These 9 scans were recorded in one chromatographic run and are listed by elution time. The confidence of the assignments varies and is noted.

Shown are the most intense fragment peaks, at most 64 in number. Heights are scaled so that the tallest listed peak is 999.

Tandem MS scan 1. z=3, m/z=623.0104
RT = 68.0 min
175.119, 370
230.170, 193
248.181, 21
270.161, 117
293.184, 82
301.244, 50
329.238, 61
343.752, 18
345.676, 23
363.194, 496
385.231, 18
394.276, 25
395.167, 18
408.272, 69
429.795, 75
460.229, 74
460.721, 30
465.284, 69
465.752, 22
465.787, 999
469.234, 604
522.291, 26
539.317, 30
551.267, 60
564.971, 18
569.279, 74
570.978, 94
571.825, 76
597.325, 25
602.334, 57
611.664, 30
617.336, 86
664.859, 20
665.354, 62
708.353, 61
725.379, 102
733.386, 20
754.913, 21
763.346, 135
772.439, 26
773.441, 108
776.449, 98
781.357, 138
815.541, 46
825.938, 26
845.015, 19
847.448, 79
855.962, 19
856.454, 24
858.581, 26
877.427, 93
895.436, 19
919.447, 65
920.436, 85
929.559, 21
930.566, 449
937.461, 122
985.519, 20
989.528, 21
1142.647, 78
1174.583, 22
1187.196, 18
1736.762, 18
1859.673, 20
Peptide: [+229.1629]-VK[+229.1629]EDPDGEHARR, 99%
Error: -1.1 ppm
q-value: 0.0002
Assignments:
175.119, 370 (y1)
230.170, 193 (tag ion)
248.181, 21 (?)
270.161, 117 (y4^2)
293.184, 82 (?)
301.244, 50 (a1)
329.238, 61 (b1)
343.752, 18 (b2^2)
345.676, 23 (?)
363.194, 496 (y6^2)
385.231, 18 (y3-17)
394.276, 25 (?)
395.167, 18 (int GEHA)
408.272, 69 (b3^2)
429.795, 75 (?)
460.229, 74 (y8-18^2)
460.721, 30 (y8-17^2)
465.284, 69 (?)
465.752, 22 (?)
465.787, 999 (b4^2)
469.234, 604 (y8^2)
522.291, 26 (y4-17)
539.317, 30 (y4)
551.267, 60 (?)
564.971, 18 (?)
569.279, 74 (?)
570.978, 94 (?)
571.825, 76 (b6^2)
597.325, 25 (?)
602.334, 57 (int K[+229.1629]ED)
611.664, 30 (?)
617.336, 86 (precursor-17^3)
664.859, 20 (b8^2)
665.354, 62 (?)
708.353, 61 (y6-17)
725.379, 102 (y6)
733.386, 20 (b9^2)
754.913, 21 (?)
763.346, 135 (?)
772.439, 26 (?)
773.441, 108 (?)
776.449, 98 (?)
781.357, 138 (?)
815.541, 46 (b3)
825.938, 26 (?)
845.015, 19 (?)
847.448, 79 (?)
855.962, 19 (?)
856.454, 24 (?)
858.581, 26 (?)
877.427, 93 (?)
895.436, 19 (?)
919.447, 65 (y8-18)
920.436, 85 (y8-17)
929.559, 21 (?)
930.566, 449 (b4)
937.461, 122 (y8)
985.519, 20 (?)
989.528, 21 (?)
1142.647, 78 (b6)
1174.583, 22 (?)
1187.196, 18 (?)
1736.762, 18 (?)
1859.673, 20 (?)

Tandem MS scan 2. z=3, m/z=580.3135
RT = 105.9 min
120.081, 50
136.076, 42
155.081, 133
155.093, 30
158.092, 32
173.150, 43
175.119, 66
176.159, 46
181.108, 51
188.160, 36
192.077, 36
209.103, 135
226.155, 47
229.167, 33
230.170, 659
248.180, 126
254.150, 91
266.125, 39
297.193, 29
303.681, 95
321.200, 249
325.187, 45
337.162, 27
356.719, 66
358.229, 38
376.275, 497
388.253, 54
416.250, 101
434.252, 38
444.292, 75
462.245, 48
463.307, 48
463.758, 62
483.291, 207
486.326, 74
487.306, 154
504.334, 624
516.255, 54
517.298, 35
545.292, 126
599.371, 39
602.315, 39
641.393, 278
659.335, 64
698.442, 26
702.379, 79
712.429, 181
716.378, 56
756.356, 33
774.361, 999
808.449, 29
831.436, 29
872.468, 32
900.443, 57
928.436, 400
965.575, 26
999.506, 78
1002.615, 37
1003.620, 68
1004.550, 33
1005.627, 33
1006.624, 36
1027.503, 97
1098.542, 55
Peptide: [+229.1629]-WEGGDPGVAHQK[+229.1629], 99%
Error: -1.0 ppm
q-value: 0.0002
Assignments:
120.081, 50 (?)
136.076, 42 (?)
155.081, 133 (int PG)
155.093, 30 (?)
158.092, 32 (?)
173.150, 43 (?)
175.119, 66 (?)
176.159, 46 (?)
181.108, 51 (int AH-28)
188.160, 36 (?)
192.077, 36 (?)
209.103, 135 (int AH)
226.155, 47 (?)
229.167, 33 (?)
230.170, 659 (tag ion)
248.180, 126 (?)
254.150, 91 (int PGV)
266.125, 39 (int HQ)
297.193, 29 (?)
303.681, 95 (?)
321.200, 249 (y3^2)
325.187, 45 (int PGVA)
337.162, 27 (int AHQ)
356.719, 66 (y4^2)
358.229, 38 (?)
376.275, 497 (y1)
388.253, 54 (a1)
416.250, 101 (b1)
434.252, 38 (?)
444.292, 75 (?)
462.245, 48 (int PGVAH)
463.307, 48 (?)
463.758, 62 (?)
483.291, 207 (y7^2)
486.326, 74 (y2-18)
487.306, 154 (y2-17)
504.334, 624 (y2)
516.255, 54 (?)
517.298, 35 (a2)
545.292, 126 (b2)
599.371, 39 (?)
602.315, 39 (b3)
641.393, 278 (y3)
659.335, 64 (b4)
698.442, 26 (?)
702.379, 79 (?)
712.429, 181 (y4)
716.378, 56 (?)
756.356, 33 (b5-18)
774.361, 999 (b5)
808.449, 29 (?)
831.436, 29 (?)
872.468, 32 (?)
900.443, 57 (a7)
928.436, 400 (b7)
965.575, 26 (y7)
999.506, 78 (a8)
1002.615, 37 (?)
1003.620, 68 (?)
1004.550, 33 (?)
1005.627, 33 (?)
1006.624, 36 (?)
1027.503, 97 (b8)
1098.542, 55 (b9)

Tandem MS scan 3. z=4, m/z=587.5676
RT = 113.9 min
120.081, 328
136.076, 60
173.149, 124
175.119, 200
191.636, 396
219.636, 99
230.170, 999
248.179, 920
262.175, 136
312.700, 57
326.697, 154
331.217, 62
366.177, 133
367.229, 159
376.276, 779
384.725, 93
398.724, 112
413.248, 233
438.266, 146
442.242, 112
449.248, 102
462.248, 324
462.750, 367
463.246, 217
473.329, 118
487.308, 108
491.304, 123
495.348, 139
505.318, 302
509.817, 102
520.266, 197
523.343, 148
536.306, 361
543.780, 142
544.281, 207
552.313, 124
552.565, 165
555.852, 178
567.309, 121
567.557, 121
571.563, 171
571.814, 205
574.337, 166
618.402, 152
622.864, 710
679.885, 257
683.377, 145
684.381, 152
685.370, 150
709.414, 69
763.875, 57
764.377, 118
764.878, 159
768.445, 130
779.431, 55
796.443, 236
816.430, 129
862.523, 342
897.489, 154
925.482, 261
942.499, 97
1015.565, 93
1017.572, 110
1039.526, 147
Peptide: [+229.1629]-M[+15.9949]PIEGSENPERPFLEK[+229.1629], 90%
Error: +5.0 ppm
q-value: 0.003
Assignments:
120.081, 328 (imm. F)
136.076, 60 (?)
173.149, 124 (?)
175.119, 200 (?)
191.636, 396 (?)
219.636, 99 (?)
230.170, 999 (tag ion)
248.179, 920 (?)
262.175, 136 (?)
312.700, 57 (?)
326.697, 154 (?)
331.217, 62 (?)
366.177, 133 (?)
367.229, 159 (?)
376.276, 779 (y1)
384.725, 93 (?)
398.724, 112 (?)
413.248, 233 (?)
438.266, 146 (?)
442.242, 112 (?)
449.248, 102 (?)
462.248, 324 (?)
462.750, 367 (?)
463.246, 217 (?)
473.329, 118 (?)
487.308, 108 (y2-18)
491.304, 123 (?)
495.348, 139 (?)
505.318, 302 (y2)
509.817, 102 (y6^2)
520.266, 197 (?)
523.343, 148 (b3-64)
536.306, 361 (?)
543.780, 142 (?)
544.281, 207 (?)
552.313, 124 (?)
552.565, 165 (?)
555.852, 178 (?)
567.309, 121 (?)
567.557, 121 (?)
571.563, 171 (precursor-64^4)
571.814, 205 (precursor-64^4 13C)
574.337, 166 (y7^2)
618.402, 152 (y3)
622.864, 710 (y8^2)
679.885, 257 (y9^2)
683.377, 145 (?)
684.381, 152 (?)
685.370, 150 (?)
709.414, 69 (?)
763.875, 57 (?)
764.377, 118 (?)
764.878, 159 (?)
768.445, 130 (?)
779.431, 55 (?)
796.443, 236 (b6-64)
816.430, 129 (y12^2)
862.523, 342 (y5)
897.489, 154 (?)
925.482, 261 (b7-64)
942.499, 97 (?)
1015.565, 93 (?)
1017.572, 110 (?)
1039.526, 147 (b8-64)

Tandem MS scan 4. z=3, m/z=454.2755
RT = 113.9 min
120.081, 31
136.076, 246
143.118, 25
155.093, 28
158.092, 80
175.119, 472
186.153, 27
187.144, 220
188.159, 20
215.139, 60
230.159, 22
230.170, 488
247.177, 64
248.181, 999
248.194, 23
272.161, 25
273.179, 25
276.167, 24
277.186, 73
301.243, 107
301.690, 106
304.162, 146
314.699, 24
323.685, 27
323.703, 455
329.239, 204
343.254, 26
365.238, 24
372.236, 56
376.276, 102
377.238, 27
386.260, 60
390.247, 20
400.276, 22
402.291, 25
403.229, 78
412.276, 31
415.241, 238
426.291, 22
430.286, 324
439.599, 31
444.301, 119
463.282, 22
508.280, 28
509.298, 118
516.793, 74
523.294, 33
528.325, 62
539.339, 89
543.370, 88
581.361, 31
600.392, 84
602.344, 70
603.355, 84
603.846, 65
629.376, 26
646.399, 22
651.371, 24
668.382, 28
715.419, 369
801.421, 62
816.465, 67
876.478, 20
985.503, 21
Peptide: [+229.1629]-VTLGDTLTRR, 99%
Error: +0.7 ppm
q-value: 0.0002
Assignments:
120.081, 31 (?)
136.076, 246 (?)
143.118, 25 (?)
155.093, 28 (?)
158.092, 80 (y1-17)
175.119, 472 (y1)
186.153, 27 (?)
187.144, 220 (int TL-28)
188.159, 20 (?)
215.139, 60 (int TL)
230.159, 22 (?)
230.170, 488 (tag ion)
247.177, 64 (?)
248.181, 999 (?)
248.194, 23 (?)
272.161, 25 (int TLG)
273.179, 25 (y4^2)
276.167, 24 (?)
277.186, 73 (?)
301.243, 107 (a1)
301.690, 106 (?)
304.162, 146 (?)
314.699, 24 (y5-18^2)
323.685, 27 (?)
323.703, 455 (y5^2)
329.239, 204 (b1)
343.254, 26 (?)
365.238, 24 (?)
372.236, 56 (?)
376.276, 102 (?)
377.238, 27 (?)
386.260, 60 (?)
390.247, 20 (?)
400.276, 22 (?)
402.291, 25 (a2)
403.229, 78 (?)
412.276, 31 (b2-18)
415.241, 238 (y3-17)
426.291, 22 (?)
430.286, 324 (b2)
439.599, 31 (?)
444.301, 119 (?)
463.282, 22 (?)
508.280, 28 (y9-17^2)
509.298, 118 (?)
516.793, 74 (y9^2)
523.294, 33 (?)
528.325, 62 (y4-17)
539.339, 89 (?)
543.370, 88 (b3)
581.361, 31 (?)
600.392, 84 (b4)
602.344, 70 (?)
603.355, 84 (?)
603.846, 65 (?)
629.376, 26 (y5-17)
646.399, 22 (y5)
651.371, 24 (?)
668.382, 28 (?)
715.419, 369 (b5)
801.421, 62 (y7-17)
816.465, 67 (b6)
876.478, 20 (?)
985.503, 21 (?)

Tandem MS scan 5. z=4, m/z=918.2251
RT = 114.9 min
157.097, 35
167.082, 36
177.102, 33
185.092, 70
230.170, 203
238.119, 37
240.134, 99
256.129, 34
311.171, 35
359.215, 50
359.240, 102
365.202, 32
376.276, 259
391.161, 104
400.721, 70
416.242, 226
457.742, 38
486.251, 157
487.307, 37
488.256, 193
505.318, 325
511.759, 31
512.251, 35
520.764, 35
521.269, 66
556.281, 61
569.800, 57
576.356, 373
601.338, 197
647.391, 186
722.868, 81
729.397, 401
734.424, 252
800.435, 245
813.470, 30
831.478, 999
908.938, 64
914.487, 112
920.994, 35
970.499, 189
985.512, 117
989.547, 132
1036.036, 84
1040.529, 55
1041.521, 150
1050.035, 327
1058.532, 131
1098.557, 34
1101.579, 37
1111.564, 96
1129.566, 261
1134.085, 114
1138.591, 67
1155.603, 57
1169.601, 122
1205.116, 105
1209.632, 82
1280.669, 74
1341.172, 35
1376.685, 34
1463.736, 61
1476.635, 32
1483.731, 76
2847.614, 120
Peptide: [+229.1629]-EELQANGSAPAADK[+229.1629]EEPAAAGSGAASPSAAEK[+229.1629], 99%
Error: -0.7 ppm
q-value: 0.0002
Assignments:
157.097, 35 (int SP-28)
167.082, 36 (int SP-18)
177.102, 33 (?)
185.092, 70 (int SP)
230.170, 203 (tag ion)
238.119, 37 (int SAP-18)
240.134, 99 (int APA)
256.129, 34 (int SAP)
311.171, 35 (int APAA)
359.215, 50 (b1)
359.240, 102 (?)
365.202, 32 (?)
376.276, 259 (y1)
391.161, 104 (?)
400.721, 70 (?)
416.242, 226 (y6^2)
457.742, 38 (?)
486.251, 157 (?)
487.307, 37 (y2-18)
488.256, 193 (b2)
505.318, 325 (y2)
511.759, 31 (?)
512.251, 35 (?)
520.764, 35 (?)
521.269, 66 (?)
556.281, 61 (?)
569.800, 57 (?)
576.356, 373 (y3)
601.338, 197 (b3)
647.391, 186 (y4)
722.868, 81 (?)
729.397, 401 (b4)
734.424, 252 (y5)
800.435, 245 (b5)
813.470, 30 (y6-18)
831.478, 999 (y6)
908.938, 64 (?)
914.487, 112 (?)
920.994, 35 (b14^2)
970.499, 189 (?)
985.512, 117 (b15^2)
989.547, 132 (y8)
1036.036, 84 (?)
1040.529, 55 (b8-18)
1041.521, 150 (?)
1050.035, 327 (b16^2)
1058.532, 131 (b8)
1098.557, 34 (b17^2)
1101.579, 37 (a9)
1111.564, 96 (b9-18)
1129.566, 261 (b9)
1134.085, 114 (b18^2)
1138.591, 67 (?)
1155.603, 57 (?)
1169.601, 122 (b19^2)
1205.116, 105 (b20^2)
1209.632, 82 (?)
1280.669, 74 (?)
1341.172, 35 (b24^2)
1376.685, 34 (b25^2)
1463.736, 61 (?)
1476.635, 32 (?)
1483.731, 76 (b13)
2847.614, 120 (?)

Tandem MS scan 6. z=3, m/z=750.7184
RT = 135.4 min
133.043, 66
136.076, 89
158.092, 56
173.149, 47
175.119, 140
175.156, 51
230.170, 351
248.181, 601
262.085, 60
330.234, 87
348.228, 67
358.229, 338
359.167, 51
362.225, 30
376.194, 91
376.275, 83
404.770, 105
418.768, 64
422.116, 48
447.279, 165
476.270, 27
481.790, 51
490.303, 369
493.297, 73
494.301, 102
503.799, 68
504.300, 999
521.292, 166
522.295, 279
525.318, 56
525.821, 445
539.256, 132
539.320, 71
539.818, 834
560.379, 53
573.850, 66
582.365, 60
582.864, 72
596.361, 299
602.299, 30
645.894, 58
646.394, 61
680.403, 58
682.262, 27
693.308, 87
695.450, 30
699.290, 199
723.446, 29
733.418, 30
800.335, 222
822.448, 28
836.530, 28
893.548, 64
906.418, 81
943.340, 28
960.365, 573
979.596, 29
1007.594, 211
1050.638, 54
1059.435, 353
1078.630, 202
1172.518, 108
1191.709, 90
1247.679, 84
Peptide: [+229.1629]-DTSC[+57.0215]VNPPTVQNAYIVSR, 65%; [+229.1629]-QAGHGGTATDTGRAGSGARHR, 10%
Assignments (best match):
133.043, 66 (imm. C(cam))
136.076, 89 (imm. Y)
158.092, 56 (y1-17)
173.149, 47 (?)
175.119, 140 (y1)
175.156, 51 (?)
230.170, 351 (tag ion)
248.181, 601 (?)
262.085, 60 (?)
330.234, 87 (?)
348.228, 67 (?)
358.229, 338 (?)
359.167, 51 (?)
362.225, 30 (?)
376.194, 91 (?)
376.275, 83 (?)
404.770, 105 (?)
418.768, 64 (?)
422.116, 48 (?)
447.279, 165 (?)
476.270, 27 (?)
481.790, 51 (?)
490.303, 369 (?)
493.297, 73 (?)
494.301, 102 (?)
503.799, 68 (?)
504.300, 999 (?)
521.292, 166 (?)
522.295, 279 (?)
525.318, 56 (?)
525.821, 445 (?)
539.256, 132 (?)
539.320, 71 (?)
539.818, 834 (?)
560.379, 53 (?)
573.850, 66 (?)
582.365, 60 (?)
582.864, 72 (?)
596.361, 299 (?)
602.299, 30 (?)
645.894, 58 (?)
646.394, 61 (?)
680.403, 58 (?)
682.262, 27 (?)
693.308, 87 (b4)
695.450, 30 (?)
699.290, 199 (?)
723.446, 29 (?)
733.418, 30 (?)
800.335, 222 (?)
822.448, 28 (y7)
836.530, 28 (?)
893.548, 64 (?)
906.418, 81 (b6)
943.340, 28 (?)
960.365, 573 (?)
979.596, 29 (?)
1007.594, 211 (?)
1050.638, 54 (?)
1059.435, 353 (?)
1078.630, 202 (?)
1172.518, 108 (?)
1191.709, 90 (?)
1247.679, 84 (y11)

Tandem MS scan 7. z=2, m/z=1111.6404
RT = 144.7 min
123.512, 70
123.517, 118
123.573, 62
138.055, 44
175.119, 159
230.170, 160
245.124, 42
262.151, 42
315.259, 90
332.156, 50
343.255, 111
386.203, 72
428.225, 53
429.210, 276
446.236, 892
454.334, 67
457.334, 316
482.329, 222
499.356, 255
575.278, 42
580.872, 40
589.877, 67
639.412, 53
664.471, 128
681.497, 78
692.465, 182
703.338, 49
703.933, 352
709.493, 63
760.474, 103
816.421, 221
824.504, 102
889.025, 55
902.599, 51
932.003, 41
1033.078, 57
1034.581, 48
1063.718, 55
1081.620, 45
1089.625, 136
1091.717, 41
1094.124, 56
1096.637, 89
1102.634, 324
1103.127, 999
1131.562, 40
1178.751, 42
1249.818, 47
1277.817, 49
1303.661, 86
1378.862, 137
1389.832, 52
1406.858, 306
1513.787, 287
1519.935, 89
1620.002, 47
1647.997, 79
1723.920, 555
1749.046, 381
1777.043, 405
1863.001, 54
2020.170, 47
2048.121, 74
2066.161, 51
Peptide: [+229.1629]-LRPIPITASVEIQEPSSR, 99%
Error: +1.3 ppm
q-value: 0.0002
Assignments:
123.512, 70 (?)
123.517, 118 (?)
123.573, 62 (?)
138.055, 44 (?)
175.119, 159 (y1)
230.170, 160 (tag ion)
245.124, 42 (y2-17)
262.151, 42 (y2)
315.259, 90 (a1)
332.156, 50 (y3-17)
343.255, 111 (b1)
386.203, 72 (?)
428.225, 53 (y4-18)
429.210, 276 (y4-17)
446.236, 892 (y4)
454.334, 67 (?)
457.334, 316 (?)
482.329, 222 (b2-17)
499.356, 255 (b2)
575.278, 42 (y5)
580.872, 40 (b9-18^2)
589.877, 67 (b9^2)
639.412, 53 (b10^2)
664.471, 128 (?)
681.497, 78 (a4)
692.465, 182 (b4-17)
703.338, 49 (y6)
703.933, 352 (b11^2)
709.493, 63 (b4)
760.474, 103 (b12^2)
816.421, 221 (y7)
824.504, 102 (b13^2)
889.025, 55 (b14^2)
902.599, 51 (b6-17)
932.003, 41 (y17-17^2)
1033.078, 57 (?)
1034.581, 48 (?)
1063.718, 55 (a8)
1081.620, 45 (?)
1089.625, 136 (?)
1091.717, 41 (b8)
1094.124, 56 (?)
1096.637, 89 (?)
1102.634, 324 (precursor-18^2)
1103.127, 999 (precursor-17^2)
1131.562, 40 (y10)
1178.751, 42 (b9)
1249.818, 47 (a10)
1277.817, 49 (b10)
1303.661, 86 (y12)
1378.862, 137 (a11)
1389.832, 52 (b11-17)
1406.858, 306 (b11)
1513.787, 287 (y14)
1519.935, 89 (b12)
1620.002, 47 (a13)
1647.997, 79 (b13)
1723.920, 555 (y16)
1749.046, 381 (a14)
1777.043, 405 (b14)
1863.001, 54 (y17-17)
2020.170, 47 (?)
2048.121, 74 (?)
2066.161, 51 (?)

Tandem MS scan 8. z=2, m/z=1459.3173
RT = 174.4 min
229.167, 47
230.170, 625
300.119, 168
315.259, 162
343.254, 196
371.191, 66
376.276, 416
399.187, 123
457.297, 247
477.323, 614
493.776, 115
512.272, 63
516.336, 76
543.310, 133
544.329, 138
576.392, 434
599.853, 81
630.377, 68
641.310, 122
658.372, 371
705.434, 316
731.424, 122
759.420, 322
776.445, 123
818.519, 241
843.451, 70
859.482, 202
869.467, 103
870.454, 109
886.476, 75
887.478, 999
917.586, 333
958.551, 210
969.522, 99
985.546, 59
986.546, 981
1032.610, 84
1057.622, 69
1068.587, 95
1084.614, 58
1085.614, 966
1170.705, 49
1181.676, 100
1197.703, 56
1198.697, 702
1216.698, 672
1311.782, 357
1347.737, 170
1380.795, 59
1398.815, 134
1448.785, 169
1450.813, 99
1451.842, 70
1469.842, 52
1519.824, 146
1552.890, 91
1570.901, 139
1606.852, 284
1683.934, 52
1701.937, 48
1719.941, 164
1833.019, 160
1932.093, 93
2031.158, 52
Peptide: [+229.1629]-LNSNTQVVLLSATMPSDVLEVTK[+229.1629], 99%
Error: -1.6 ppm
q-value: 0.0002
Assignments:
229.167, 47 (?)
230.170, 625 (tag ion)
300.119, 168 (int PSD)
315.259, 162 (a1)
343.254, 196 (b1)
371.191, 66 (?)
376.276, 416 (y1)
399.187, 123 (int PSDV)
457.297, 247 (b2)
477.323, 614 (y2)
493.776, 115 (?)
512.272, 63 (int PSDVL)
516.336, 76 (a3)
543.310, 133 (?)
544.329, 138 (b3)
576.392, 434 (y3)
599.853, 81 (?)
630.377, 68 (a4)
641.310, 122 (int PSDVLE)
658.372, 371 (b4)
705.434, 316 (y4)
731.424, 122 (a5)
759.420, 322 (b5)
776.445, 123 (?)
818.519, 241 (y5)
843.451, 70 (?)
859.482, 202 (a6)
869.467, 103 (b6-18)
870.454, 109 (b6-17)
886.476, 75 (?)
887.478, 999 (b6)
917.586, 333 (y6)
958.551, 210 (a7)
969.522, 99 (b7-17)
985.546, 59 (?)
986.546, 981 (b7)
1032.610, 84 (y7)
1057.622, 69 (a8)
1068.587, 95 (b8-17)
1084.614, 58 (?)
1085.614, 966 (b8)
1170.705, 49 (a9)
1181.676, 100 (b9-17)
1197.703, 56 (?)
1198.697, 702 (b9)
1216.698, 672 (y9)
1311.782, 357 (b10)
1347.737, 170 (y10)
1380.795, 59 (b11-18)
1398.815, 134 (b11)
1448.785, 169 (y11)
1450.813, 99 (precursor-17^2)
1451.842, 70 (b12-18)
1469.842, 52 (b12)
1519.824, 146 (y12)
1552.890, 91 (b13-18)
1570.901, 139 (b13)
1606.852, 284 (y13)
1683.934, 52 (b14-18)
1701.937, 48 (b14)
1719.941, 164 (y14)
1833.019, 160 (y15)
1932.093, 93 (y16)
2031.158, 52 (y17)

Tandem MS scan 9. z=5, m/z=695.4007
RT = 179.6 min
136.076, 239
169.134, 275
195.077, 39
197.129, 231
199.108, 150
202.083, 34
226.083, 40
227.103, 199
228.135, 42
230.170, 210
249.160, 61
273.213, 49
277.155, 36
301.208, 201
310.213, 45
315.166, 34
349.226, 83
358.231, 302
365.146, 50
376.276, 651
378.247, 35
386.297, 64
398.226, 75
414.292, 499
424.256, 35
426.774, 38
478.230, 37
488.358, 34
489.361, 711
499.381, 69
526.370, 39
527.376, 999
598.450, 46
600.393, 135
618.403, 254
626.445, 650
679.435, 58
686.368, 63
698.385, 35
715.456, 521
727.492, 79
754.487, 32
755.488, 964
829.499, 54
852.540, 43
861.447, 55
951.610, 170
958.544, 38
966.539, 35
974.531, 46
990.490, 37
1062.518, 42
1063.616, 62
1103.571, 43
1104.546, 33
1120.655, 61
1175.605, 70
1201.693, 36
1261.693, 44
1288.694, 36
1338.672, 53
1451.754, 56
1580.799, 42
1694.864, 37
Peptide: [+229.1629]-ALLVEPVINSYLLAERDLYLENPEIK[+229.1629], 99%
Error: +1.1 ppm
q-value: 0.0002
Assignments:
136.076, 239 (imm. Y)
169.134, 275 (int PV-28)
195.077, 39 (?)
197.129, 231 (int PV)
199.108, 150 (int EP-28)
202.083, 34 (int NS)
226.083, 40 (?)
227.103, 199 (int EP)
228.135, 42 (int IN)
230.170, 210 (tag ion)
249.160, 61 (int YL-28)
273.213, 49 (a1)
277.155, 36 (int YL)
301.208, 201 (b1)
310.213, 45 (int PVI)
315.166, 34 (int INS)
349.226, 83 (y4-18^2)
358.231, 302 (y4^2)
365.146, 50 (int NSY)
376.276, 651 (y1)
378.247, 35 (?)
386.297, 64 (a2)
398.226, 75 (?)
414.292, 499 (b2)
424.256, 35 (int PVIN)
426.774, 38 (?)
478.230, 37 (int INSY)
488.358, 34 (?)
489.361, 711 (y2)
499.381, 69 (a3)
526.370, 39 (?)
527.376, 999 (b3)
598.450, 46 (a4)
600.393, 135 (y3-18)
618.403, 254 (y3)
626.445, 650 (b4)
679.435, 58 (?)
686.368, 63 (?)
698.385, 35 (?)
715.456, 521 (y4)
727.492, 79 (a5)
754.487, 32 (?)
755.488, 964 (b5)
829.499, 54 (y5)
852.540, 43 (b6)
861.447, 55 (?)
951.610, 170 (b7)
958.544, 38 (y6)
966.539, 35 (y14^2)
974.531, 46 (?)
990.490, 37 (?)
1062.518, 42 (?)
1063.616, 62 (b17^2)
1103.571, 43 (?)
1104.546, 33 (?)
1120.655, 61 (?)
1175.605, 70 (?)
1201.693, 36 (b19^2)
1261.693, 44 (y19^2)
1288.694, 36 (?)
1338.672, 53 (?)
1451.754, 56 (?)
1580.799, 42 (?)
1694.864, 37 (?)

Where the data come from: The analysed material came from Homo sapiens. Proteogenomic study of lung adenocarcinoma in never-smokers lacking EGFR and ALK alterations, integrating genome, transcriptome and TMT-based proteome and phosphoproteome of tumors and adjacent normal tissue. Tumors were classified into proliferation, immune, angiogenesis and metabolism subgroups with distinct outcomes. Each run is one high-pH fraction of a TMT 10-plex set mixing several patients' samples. Conditions of this sample: material: lung tissue; clinical group: never-smoker lung adenocarcinoma without EGFR or ALK alteration; extract: tryptic peptides, high-pH reversed-phase fraction, global proteome; fraction: 10. Proteins were proteolysed with trypsin. Note that the data were acquired on Q Exactive with HCD fragmentation.